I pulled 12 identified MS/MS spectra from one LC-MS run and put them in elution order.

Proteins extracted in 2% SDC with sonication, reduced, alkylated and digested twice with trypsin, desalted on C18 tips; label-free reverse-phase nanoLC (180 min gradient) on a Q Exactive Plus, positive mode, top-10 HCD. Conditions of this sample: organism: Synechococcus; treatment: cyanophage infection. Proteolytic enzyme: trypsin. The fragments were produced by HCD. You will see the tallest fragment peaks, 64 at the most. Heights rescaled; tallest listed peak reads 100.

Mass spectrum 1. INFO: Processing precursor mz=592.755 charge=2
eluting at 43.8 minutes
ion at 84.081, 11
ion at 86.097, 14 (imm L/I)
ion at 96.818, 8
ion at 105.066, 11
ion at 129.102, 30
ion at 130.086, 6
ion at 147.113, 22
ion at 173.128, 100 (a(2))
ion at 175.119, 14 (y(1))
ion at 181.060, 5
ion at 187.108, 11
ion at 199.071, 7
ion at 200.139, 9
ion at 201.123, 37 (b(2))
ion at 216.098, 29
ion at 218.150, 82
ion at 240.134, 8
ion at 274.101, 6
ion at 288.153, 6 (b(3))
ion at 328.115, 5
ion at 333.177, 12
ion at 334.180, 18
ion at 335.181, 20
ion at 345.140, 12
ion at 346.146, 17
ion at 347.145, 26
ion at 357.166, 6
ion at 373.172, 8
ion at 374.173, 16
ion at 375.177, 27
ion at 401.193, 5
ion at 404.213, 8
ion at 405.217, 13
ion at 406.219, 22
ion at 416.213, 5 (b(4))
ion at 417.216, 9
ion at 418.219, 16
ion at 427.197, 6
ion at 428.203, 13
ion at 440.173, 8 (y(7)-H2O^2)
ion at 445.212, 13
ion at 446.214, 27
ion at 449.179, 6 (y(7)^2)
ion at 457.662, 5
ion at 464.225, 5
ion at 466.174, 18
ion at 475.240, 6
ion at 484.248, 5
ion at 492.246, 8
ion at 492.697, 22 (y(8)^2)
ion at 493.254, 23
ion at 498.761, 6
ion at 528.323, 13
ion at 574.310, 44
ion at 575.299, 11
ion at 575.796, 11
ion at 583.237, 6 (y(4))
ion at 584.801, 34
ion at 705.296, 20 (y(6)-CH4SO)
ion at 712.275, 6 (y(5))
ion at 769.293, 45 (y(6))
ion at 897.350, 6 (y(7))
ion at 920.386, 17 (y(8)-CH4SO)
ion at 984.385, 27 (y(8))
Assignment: SISQGEM(+15.99)M(+15.99)NR (0.99)

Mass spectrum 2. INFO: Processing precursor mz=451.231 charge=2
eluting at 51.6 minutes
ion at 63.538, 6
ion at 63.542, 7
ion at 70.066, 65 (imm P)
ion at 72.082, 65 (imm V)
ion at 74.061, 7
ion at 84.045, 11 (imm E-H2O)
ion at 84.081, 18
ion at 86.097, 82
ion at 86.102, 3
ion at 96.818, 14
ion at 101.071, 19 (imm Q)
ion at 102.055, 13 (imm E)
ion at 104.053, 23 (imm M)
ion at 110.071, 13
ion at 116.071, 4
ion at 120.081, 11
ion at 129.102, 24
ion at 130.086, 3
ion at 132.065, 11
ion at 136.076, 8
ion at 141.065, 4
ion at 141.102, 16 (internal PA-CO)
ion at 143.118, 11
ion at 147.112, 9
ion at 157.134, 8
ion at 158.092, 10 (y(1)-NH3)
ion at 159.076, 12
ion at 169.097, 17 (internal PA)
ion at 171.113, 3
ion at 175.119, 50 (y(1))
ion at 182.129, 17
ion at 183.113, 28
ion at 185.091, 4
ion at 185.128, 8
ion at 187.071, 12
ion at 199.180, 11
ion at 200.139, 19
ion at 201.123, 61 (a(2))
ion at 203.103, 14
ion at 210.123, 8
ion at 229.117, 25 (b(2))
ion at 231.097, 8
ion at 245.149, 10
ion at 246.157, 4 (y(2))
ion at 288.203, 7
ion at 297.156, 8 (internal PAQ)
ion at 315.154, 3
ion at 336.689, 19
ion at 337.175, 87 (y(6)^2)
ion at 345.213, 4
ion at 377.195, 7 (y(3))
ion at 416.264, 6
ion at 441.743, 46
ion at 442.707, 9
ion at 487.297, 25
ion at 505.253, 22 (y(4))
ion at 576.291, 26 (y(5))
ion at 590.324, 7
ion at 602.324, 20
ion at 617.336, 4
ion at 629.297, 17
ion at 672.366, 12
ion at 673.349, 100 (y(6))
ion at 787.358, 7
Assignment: VEPAQMAR (0.99)

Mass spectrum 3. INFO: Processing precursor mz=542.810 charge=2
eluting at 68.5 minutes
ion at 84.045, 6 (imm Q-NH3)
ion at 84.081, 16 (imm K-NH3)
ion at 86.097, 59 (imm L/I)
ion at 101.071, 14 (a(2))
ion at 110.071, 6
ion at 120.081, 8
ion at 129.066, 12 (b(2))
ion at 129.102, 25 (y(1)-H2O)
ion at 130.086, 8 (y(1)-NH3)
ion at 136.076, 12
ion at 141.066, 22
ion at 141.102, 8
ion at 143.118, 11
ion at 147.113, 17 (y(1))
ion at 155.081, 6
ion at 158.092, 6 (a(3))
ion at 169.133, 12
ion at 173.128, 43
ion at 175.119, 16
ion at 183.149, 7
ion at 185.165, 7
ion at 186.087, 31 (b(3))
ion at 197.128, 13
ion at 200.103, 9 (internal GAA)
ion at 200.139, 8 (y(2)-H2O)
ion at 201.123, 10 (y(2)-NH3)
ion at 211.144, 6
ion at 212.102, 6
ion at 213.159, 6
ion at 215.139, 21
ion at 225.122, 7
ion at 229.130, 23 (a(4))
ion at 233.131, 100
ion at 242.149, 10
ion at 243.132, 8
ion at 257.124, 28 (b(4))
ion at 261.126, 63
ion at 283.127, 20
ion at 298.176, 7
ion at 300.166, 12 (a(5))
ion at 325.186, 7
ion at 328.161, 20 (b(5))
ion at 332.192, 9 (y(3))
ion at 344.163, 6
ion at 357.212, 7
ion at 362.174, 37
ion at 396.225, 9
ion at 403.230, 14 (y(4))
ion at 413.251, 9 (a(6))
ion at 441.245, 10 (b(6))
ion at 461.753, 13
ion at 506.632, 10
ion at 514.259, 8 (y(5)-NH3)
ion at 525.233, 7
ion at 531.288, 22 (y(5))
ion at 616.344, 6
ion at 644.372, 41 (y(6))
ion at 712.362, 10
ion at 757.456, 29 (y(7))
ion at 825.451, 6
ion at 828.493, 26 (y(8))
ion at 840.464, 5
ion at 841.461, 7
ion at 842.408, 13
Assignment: AGGAALIQANAK (0.99)

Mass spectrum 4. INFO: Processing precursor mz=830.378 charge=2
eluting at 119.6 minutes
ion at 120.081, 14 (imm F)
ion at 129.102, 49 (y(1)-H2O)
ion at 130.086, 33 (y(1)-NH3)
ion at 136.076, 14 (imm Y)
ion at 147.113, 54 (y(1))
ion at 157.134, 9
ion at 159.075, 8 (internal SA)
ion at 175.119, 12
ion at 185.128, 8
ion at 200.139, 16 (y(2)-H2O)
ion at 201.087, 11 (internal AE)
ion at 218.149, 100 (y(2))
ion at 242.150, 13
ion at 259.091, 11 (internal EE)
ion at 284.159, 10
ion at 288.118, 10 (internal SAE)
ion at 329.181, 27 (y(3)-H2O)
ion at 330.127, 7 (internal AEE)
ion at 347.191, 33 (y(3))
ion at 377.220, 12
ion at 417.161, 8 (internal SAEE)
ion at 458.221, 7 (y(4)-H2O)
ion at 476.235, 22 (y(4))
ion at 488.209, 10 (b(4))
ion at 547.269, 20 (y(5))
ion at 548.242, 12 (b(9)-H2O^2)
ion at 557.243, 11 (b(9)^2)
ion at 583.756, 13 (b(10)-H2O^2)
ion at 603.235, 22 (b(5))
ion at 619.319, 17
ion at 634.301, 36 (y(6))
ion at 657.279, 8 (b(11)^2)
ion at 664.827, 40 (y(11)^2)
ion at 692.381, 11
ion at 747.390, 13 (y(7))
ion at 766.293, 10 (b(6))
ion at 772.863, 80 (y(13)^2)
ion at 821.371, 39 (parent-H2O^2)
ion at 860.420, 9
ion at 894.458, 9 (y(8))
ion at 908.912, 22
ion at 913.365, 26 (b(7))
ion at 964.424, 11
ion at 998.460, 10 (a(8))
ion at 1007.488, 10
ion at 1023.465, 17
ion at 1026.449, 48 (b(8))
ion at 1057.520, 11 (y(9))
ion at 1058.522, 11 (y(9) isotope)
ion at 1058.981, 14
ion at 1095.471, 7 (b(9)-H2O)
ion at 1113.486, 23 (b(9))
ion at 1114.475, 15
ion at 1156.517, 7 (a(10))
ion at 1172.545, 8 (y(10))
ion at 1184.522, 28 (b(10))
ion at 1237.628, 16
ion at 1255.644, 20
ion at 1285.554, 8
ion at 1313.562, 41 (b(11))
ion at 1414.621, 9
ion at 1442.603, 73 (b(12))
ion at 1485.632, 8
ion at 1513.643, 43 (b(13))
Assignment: DTDRDYFLSAEEAK (0.99)

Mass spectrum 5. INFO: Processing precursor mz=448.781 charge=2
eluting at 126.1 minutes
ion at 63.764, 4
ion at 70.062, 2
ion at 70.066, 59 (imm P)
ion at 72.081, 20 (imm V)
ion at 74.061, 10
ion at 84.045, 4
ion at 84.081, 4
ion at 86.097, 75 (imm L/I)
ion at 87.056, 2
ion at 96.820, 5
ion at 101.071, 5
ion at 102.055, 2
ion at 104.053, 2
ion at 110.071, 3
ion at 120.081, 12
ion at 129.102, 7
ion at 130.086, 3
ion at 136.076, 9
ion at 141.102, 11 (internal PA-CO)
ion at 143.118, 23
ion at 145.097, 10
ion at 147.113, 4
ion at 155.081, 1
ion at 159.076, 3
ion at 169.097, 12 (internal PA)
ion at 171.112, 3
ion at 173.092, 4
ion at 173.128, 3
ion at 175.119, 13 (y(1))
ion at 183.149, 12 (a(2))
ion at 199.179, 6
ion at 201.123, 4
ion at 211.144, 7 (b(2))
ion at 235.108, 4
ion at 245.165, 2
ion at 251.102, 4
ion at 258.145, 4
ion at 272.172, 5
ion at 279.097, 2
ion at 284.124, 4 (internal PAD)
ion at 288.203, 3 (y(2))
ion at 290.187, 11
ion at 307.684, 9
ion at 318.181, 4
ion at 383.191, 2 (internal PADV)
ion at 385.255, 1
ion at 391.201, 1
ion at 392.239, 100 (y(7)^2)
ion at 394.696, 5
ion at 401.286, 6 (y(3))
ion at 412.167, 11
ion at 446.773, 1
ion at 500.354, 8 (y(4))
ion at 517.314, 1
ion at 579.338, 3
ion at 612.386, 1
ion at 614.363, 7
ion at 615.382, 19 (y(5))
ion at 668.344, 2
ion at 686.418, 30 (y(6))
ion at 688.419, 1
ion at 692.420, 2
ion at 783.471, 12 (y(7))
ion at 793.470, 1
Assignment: LPADVLLR (0.99)

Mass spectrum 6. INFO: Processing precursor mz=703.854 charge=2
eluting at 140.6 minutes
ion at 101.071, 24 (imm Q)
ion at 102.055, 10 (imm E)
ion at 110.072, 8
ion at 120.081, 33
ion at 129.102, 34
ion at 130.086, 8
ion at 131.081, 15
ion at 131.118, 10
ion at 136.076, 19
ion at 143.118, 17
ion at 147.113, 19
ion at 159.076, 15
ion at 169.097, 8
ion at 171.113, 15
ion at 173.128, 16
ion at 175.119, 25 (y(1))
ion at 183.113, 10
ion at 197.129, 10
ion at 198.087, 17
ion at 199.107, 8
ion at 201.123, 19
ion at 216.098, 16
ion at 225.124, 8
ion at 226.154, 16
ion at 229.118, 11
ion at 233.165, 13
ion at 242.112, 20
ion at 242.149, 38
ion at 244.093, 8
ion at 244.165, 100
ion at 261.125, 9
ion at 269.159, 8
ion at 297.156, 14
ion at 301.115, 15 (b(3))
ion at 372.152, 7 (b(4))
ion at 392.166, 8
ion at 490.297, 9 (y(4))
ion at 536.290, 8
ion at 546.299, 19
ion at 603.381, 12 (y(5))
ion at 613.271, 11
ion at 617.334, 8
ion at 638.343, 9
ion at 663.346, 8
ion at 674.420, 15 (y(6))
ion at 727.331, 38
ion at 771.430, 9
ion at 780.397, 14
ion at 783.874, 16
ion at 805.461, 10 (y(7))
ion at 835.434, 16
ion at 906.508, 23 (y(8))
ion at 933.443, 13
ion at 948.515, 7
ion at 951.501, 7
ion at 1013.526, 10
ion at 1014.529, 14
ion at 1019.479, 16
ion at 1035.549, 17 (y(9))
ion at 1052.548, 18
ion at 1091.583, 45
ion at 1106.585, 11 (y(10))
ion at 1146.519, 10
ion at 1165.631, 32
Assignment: GDQAETMALTLTR (0.90)

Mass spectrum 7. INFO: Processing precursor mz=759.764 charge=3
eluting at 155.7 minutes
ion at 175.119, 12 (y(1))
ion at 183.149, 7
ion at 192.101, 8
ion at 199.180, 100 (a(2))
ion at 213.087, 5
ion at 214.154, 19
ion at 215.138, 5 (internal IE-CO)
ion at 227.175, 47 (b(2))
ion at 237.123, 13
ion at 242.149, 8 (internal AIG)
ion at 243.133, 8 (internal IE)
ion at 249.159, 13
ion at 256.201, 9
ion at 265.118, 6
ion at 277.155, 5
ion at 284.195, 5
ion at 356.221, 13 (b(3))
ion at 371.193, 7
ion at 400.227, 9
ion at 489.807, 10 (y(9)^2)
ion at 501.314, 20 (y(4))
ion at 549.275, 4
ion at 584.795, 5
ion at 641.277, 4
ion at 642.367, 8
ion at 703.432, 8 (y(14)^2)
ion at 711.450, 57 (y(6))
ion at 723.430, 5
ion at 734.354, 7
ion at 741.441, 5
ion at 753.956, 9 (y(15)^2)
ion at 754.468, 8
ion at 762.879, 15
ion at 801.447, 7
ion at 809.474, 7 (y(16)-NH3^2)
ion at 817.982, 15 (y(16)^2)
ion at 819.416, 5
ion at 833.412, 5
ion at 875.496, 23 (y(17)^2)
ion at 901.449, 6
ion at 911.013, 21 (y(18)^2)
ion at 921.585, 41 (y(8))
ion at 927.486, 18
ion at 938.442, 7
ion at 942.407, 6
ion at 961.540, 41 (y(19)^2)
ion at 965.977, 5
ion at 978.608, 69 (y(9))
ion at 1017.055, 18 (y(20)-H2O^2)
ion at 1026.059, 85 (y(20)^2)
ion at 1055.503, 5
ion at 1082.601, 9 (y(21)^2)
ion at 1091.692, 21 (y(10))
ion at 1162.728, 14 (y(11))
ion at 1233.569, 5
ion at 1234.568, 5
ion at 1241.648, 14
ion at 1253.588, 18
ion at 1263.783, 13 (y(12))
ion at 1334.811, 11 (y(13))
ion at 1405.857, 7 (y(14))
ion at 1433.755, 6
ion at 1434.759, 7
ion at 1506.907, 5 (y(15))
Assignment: IIETADQTAATAIGPIPLPTKR (0.99)

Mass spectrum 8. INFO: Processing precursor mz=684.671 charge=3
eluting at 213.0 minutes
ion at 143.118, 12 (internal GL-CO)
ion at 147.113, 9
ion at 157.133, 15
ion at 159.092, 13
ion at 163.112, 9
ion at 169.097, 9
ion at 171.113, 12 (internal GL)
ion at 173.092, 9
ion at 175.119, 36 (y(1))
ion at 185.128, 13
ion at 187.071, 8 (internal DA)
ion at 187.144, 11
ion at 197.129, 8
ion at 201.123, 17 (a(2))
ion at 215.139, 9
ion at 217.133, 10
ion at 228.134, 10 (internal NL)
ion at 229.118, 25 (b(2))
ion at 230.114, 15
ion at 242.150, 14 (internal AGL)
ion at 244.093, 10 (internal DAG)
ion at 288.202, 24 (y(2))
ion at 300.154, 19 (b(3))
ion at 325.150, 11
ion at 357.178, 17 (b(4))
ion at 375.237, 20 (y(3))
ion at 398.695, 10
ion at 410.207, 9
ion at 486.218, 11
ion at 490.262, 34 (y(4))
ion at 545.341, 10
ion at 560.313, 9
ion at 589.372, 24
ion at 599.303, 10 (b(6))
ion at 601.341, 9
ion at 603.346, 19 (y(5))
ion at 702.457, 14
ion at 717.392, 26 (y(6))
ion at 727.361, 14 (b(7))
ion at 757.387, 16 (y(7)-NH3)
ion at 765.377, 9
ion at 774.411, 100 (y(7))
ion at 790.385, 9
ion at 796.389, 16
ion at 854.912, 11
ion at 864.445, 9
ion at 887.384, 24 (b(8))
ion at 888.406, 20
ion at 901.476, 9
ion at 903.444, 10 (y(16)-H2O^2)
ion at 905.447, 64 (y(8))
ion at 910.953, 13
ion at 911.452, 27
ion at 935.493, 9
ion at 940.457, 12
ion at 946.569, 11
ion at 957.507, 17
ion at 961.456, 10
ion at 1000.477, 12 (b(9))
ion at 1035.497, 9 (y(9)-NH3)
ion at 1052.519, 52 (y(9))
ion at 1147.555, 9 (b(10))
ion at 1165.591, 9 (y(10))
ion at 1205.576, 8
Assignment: IDAGLEQC(+57.02)LFMGNLDSLR (0.99)

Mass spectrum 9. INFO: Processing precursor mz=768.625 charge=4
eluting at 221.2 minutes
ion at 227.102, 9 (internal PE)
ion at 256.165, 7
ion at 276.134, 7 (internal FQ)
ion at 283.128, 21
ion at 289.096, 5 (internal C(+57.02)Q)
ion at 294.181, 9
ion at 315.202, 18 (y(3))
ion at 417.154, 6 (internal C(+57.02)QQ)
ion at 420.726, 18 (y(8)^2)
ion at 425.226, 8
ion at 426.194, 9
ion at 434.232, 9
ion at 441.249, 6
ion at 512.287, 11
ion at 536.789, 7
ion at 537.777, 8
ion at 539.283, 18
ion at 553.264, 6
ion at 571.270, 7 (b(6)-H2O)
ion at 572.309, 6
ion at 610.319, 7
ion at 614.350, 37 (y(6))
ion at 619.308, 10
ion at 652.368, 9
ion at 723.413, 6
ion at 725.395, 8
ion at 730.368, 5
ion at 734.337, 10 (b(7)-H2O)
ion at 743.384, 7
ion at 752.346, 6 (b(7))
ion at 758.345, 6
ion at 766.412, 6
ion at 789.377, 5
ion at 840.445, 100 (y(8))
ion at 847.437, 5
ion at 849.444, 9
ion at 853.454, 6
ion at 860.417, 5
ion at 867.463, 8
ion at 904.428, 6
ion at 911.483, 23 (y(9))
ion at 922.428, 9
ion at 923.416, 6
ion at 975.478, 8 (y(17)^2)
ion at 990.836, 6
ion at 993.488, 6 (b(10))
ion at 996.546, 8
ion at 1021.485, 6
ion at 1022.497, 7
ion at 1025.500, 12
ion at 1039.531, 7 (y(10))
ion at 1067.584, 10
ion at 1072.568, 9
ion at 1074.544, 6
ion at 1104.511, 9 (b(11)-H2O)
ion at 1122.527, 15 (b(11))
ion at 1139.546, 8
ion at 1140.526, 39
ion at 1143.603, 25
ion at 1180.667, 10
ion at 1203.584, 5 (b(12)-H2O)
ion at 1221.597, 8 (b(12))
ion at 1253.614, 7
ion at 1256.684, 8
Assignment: SITGTEYLGAEVFQTFC(+57.02)QQAPEPTTPAK (0.90)

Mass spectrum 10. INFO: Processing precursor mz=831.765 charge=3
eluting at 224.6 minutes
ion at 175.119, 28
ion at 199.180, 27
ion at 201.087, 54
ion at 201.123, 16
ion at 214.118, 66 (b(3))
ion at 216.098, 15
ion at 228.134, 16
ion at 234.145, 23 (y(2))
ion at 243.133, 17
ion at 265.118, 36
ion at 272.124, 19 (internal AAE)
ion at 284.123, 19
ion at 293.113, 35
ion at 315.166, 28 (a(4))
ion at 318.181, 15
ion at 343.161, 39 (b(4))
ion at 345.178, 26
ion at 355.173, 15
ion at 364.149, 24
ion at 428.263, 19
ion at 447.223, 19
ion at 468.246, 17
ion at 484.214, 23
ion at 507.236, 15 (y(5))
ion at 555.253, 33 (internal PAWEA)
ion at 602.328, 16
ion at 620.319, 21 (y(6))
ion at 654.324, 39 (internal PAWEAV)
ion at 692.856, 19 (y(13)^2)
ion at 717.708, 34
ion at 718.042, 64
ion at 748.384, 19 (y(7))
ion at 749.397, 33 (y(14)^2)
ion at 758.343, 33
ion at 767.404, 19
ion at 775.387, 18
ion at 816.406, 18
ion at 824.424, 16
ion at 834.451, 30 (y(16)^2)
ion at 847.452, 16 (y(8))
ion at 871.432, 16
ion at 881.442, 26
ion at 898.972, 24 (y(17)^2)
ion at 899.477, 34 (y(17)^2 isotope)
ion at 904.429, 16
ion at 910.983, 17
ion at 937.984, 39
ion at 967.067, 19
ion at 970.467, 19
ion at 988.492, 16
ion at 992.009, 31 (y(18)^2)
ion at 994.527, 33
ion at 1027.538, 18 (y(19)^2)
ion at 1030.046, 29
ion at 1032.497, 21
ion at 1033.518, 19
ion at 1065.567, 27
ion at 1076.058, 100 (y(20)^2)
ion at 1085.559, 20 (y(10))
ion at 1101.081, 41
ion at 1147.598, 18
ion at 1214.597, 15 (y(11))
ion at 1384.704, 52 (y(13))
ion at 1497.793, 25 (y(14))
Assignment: AAAEPAWEAVIGLETHVQLGTDSK (0.90)

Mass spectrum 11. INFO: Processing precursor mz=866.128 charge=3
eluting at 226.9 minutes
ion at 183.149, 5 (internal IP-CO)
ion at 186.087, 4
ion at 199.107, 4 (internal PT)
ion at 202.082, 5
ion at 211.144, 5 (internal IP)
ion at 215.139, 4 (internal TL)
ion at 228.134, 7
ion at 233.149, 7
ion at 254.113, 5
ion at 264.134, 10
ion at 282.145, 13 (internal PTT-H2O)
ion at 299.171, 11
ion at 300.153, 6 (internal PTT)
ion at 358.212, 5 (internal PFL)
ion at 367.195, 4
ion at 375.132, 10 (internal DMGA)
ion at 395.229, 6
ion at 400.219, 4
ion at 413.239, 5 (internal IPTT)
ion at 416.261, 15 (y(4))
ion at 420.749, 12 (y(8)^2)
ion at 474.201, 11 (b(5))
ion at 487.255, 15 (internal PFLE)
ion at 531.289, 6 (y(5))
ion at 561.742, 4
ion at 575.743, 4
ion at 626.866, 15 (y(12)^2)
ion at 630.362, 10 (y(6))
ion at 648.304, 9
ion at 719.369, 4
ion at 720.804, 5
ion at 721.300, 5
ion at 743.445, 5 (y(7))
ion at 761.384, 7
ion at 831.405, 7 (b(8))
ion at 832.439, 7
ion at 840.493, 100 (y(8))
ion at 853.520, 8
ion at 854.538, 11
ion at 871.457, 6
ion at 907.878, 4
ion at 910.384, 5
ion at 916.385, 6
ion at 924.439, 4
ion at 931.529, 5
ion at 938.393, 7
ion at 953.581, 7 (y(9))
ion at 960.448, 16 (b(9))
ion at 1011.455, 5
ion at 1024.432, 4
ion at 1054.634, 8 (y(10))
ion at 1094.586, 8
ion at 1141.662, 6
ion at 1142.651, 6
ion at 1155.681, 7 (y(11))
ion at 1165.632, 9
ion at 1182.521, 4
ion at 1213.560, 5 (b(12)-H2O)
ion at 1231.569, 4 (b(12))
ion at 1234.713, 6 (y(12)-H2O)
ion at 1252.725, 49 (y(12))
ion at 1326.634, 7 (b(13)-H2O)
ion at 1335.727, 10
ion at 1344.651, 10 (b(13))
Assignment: VDMGAPFLEPSSIPTTLPLVDGLAR (0.99)

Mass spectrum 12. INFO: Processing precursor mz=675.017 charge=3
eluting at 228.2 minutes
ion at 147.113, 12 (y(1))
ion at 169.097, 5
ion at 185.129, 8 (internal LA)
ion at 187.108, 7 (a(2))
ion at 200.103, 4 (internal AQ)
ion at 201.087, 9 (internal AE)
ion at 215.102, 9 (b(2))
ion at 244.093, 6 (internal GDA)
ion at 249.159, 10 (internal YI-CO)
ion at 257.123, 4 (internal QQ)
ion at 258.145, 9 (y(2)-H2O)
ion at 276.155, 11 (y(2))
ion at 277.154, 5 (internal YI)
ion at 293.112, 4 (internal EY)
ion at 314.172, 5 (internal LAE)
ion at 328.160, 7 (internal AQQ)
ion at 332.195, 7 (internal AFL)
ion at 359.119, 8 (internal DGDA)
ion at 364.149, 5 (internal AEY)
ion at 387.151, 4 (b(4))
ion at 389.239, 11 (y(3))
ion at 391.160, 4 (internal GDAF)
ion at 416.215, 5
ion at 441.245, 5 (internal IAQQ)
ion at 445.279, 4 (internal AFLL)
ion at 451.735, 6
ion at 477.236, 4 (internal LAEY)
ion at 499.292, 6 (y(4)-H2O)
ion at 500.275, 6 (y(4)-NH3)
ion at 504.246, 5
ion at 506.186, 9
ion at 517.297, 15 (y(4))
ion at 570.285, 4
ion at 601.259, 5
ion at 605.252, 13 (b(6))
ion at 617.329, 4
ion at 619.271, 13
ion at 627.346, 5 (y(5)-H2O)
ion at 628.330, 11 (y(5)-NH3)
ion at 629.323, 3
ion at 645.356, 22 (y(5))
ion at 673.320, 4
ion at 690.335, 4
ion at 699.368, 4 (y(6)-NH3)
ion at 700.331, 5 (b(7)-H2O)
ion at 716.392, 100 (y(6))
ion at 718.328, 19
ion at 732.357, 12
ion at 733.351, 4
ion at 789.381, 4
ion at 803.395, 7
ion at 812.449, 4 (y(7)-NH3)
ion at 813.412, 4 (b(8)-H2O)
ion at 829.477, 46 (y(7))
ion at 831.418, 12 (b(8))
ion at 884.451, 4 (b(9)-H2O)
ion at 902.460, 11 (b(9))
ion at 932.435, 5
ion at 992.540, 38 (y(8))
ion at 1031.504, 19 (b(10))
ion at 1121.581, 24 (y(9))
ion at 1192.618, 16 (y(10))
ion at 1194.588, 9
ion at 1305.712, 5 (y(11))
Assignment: VDGDAFLLAEYIAQQLEK (0.99)